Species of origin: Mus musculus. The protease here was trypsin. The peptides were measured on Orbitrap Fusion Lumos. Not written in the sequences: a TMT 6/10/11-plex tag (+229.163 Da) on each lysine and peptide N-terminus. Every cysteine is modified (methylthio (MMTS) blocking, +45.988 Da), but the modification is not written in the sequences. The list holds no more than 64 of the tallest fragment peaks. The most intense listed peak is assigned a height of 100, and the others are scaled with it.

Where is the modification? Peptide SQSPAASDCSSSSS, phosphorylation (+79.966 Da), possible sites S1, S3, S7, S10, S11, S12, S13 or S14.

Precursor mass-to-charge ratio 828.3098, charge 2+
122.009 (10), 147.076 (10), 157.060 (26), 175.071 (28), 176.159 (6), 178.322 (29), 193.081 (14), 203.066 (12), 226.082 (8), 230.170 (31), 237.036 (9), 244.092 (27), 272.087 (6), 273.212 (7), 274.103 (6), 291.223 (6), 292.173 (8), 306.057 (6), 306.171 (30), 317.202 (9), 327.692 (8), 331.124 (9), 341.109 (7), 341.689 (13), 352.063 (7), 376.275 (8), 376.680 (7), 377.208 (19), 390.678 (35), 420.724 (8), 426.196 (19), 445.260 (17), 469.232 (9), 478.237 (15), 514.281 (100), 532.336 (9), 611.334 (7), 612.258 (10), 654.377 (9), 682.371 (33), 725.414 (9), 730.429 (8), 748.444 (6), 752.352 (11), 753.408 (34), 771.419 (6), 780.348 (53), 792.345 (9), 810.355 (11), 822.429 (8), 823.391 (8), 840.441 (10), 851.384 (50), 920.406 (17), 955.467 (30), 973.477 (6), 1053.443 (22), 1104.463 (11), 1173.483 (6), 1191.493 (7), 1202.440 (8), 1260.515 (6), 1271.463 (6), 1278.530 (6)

Fits S3, not S1: b1 at 317.202 and b2 at 445.260. Fits S3, not S7: b3 at 612.258, b5 at 780.348 and b6 at 851.384. Putting the modification on S3 matches b5 at 780.348, b6 at 851.384 and b8 at 1053.443; putting it on S10 does not. The modification is located at S3, i.e. SQS(ph)PAASDCSSSSS.

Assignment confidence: almost certain
Matched peaks:
- 175.071: y2-H2O
- 193.081: y2
- 203.066: int SD
- 230.170: whole tag
- 237.036: int CS
- 274.103: int ASD
- 317.202: b1
- 352.063: int SDC
- 445.260: b2
- 514.281: b3-H3PO4
- 611.334: b4-H3PO4
- 612.258: b3
- 682.371: b5-H3PO4
- 752.352: a5
- 753.408: b6-H3PO4
- 780.348: b5
- 823.391: a6
- 840.441: b7-H3PO4
- 851.384: b6
- 920.406: b7-H2O
- 955.467: b8-H3PO4
- 1053.443: b8
- 1104.463: b9-H3PO4
- 1191.493: b10-H3PO4
- 1202.440: b9
- 1271.463: b10-H2O
- 1278.530: b11-H3PO4